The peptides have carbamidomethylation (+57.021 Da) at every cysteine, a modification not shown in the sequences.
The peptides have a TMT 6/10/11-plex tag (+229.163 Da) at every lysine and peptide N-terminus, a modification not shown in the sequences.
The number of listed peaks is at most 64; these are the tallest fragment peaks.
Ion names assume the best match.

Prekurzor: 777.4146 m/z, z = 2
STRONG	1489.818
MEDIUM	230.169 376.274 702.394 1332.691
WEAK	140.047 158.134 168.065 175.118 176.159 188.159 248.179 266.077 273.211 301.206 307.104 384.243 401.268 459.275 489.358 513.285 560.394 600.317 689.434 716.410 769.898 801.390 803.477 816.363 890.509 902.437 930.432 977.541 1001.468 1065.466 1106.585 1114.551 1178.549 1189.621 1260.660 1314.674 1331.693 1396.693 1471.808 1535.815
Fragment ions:
376.274: y1 +K
489.358: y2 +I
560.394: y3 +A
689.434: y4 +E
803.477: y5 +N
890.509: y6 +S
977.541: y7 +S
1106.585: y8 +E
301.206: b1 +A
1065.466: b8
1178.549: b9 +I
1189.621: y9-CH4SO
384.243: b2-CH4SO
513.285: b3-CH4SO
600.317: b4-CH4SO
801.390: b6-CH4SO
930.432: b7-CH4SO
1001.468: b8-CH4SO
1114.551: b9-CH4SO
273.211: a1
230.169: cleaved tag
Best match: AM(+15.99)ESSNEAIK (confidence 99%)
PTMs: oxidation on M2
Theoretical neutral mass: 1552.8173 Da
Intensity explained: 32%
Protein match: Talin (NEMVEDRAFT_v1g159935, A7RL15)
Species: Nematostella vectensis
Precursor neutral mass: 1552.815 Da

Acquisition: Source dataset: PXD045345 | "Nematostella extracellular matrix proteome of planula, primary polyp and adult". Taxonomy: Nematostella vectensis. Sample details: material: decellularized mesoglea (extracellular matrix). Proteolysis was carried out with trypsin. Recorded on Q Exactive.